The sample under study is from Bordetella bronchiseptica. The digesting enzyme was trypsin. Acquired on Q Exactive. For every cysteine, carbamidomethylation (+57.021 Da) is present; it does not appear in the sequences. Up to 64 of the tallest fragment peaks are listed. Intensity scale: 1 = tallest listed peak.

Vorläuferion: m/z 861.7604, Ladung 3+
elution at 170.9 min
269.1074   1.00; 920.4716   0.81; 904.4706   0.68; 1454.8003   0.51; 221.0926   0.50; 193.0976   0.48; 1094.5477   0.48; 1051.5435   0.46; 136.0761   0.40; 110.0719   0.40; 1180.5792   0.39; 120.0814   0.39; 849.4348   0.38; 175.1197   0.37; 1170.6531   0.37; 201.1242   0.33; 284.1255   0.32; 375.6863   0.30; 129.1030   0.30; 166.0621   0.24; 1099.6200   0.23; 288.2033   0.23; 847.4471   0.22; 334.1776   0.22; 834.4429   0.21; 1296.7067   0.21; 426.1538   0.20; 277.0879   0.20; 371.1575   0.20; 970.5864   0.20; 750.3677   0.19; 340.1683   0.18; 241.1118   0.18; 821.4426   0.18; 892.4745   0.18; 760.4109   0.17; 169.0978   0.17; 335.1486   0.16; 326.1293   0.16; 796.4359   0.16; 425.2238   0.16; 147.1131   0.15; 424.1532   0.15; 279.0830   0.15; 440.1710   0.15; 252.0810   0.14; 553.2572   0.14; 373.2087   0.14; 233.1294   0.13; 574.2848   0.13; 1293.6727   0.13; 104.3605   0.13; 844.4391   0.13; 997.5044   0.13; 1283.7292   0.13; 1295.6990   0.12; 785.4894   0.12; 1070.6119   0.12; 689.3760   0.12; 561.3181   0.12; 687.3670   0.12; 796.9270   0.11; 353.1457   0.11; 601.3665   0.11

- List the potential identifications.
  DRGHNVAVAPADSLEFGSAQLICR
Probability: 0.99

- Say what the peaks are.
  175.1197 → y1
335.1486 → y2
561.3181 → y4
689.3760 → y5
760.4109 → y6
847.4471 → y7
904.4706 → y8
1051.5435 → y9
1180.5792 → y10
1293.6727 → y11
340.1683 → b6^2
750.3677 → b7
375.6863 → b7^2
849.4348 → b8
425.2238 → b8^2
920.4716 → b9
821.4426 → a8
892.4745 → a9
284.1255 → internal-PAD
371.1575 → internal-PADS
110.0719 → Imm-H
120.0814 → Imm-F
Apparently also in the isolation window: MHGNLAENAALLAELR (2+, m/z 861.95): b2 269.1074, y2 288.2033, b3 326.1293, b4 440.1710, b5 553.2572, y5 601.3665, y7 785.4894, y10 1099.6200, y11 1170.6531, y12 1283.7292, y14 1454.8003